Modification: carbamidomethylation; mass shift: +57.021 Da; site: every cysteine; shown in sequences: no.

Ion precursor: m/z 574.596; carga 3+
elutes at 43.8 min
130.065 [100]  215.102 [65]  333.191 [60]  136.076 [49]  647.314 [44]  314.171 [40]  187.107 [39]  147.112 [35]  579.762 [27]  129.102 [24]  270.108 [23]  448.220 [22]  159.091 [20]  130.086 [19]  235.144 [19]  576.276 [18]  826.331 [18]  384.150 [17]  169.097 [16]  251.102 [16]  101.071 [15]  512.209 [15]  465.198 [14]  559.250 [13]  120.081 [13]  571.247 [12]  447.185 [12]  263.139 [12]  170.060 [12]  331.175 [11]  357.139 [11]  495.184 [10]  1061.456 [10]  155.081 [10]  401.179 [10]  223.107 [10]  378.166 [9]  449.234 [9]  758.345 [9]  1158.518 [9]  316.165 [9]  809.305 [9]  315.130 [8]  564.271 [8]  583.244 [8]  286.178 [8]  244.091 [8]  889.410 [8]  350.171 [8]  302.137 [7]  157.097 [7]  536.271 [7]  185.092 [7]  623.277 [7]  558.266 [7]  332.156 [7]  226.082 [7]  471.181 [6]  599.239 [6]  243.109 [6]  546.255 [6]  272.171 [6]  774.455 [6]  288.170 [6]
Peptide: VDVYSPGDNQAQDWK (confidence 99%)
Modified residues: none | Molecular formula: C75H108N20O27 | Monoisotopic mass: 1720.7693 Da | Share of listed intensity explained: 75% | Bonds covered: 11 of 14 | Order not shown by the fragments: V1-D2, G7-D8, N9-Q10
Interpreted peaks:
130.065 [100] [unassigned]  215.102 [65] [b2+]  333.191 [60] [y2+]  136.076 [49] [Y immonium]  647.314 [44] [y5+]  314.171 [40] [b3+]  187.107 [39] [a2+]  147.112 [35] [y1+]  579.762 [27] [y10++]  129.102 [24] [y1-H2O+]  270.108 [23] [PGD internal]  448.220 [22] [y3+]  159.091 [20] [W immonium]  130.086 [19] [y1-NH3+]  235.144 [19] [VY-CO internal]  576.276 [18] [y4+]  826.331 [18] [unassigned]  384.150 [17] [PGDN internal]  169.097 [16] [unassigned]  251.102 [16] [YS internal]  101.071 [15] [Q immonium]  512.209 [15] [PGDNQ internal]  465.198 [14] [DVYS internal]  559.250 [13] [y4-NH3+]  120.081 [13] [unassigned]  571.247 [12] [y10-NH3++]  447.185 [12] [unassigned]  263.139 [12] [VY internal]  170.060 [12] [unassigned]  331.175 [11] [unassigned]  357.139 [11] [SPGD internal]  495.184 [10] [unassigned]  1061.456 [10] [y9+]  155.081 [10] [PG internal]  401.179 [10] [unassigned]  223.107 [10] [YS-CO internal]  378.166 [9] [DVY internal]  449.234 [9] [unassigned]  758.345 [9] [y6-NH3+]  1158.518 [9] [y10+]  316.165 [9] [y2-NH3+]  809.305 [9] [unassigned]  315.130 [8] [AQD internal]  564.271 [8] [b5+]  583.244 [8] [PGDNQA internal]  286.178 [8] [a3+]  244.091 [8] [QD internal]  889.410 [8] [y7+]  350.171 [8] [VYS internal]  302.137 [7] [unassigned]  157.097 [7] [SP-CO internal]  536.271 [7] [a5+]  185.092 [7] [SP internal]  623.277 [7] [y11++]  558.266 [7] [y4-H2O+]  332.156 [7] [unassigned]  226.082 [7] [unassigned]  471.181 [6] [unassigned]  599.239 [6] [unassigned]  243.109 [6] [NQ internal]  546.255 [6] [b5-H2O+]  272.171 [6] [unassigned]  774.455 [6] [unassigned]  288.170 [6] [unassigned]

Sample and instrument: Species of origin: Homo sapiens. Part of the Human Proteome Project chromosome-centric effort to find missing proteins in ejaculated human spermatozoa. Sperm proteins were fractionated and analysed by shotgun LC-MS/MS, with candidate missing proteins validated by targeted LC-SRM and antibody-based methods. Recorded for this sample: material: ejaculated spermatozoa. The protease used was trypsin. Acquired with HCD fragmentation.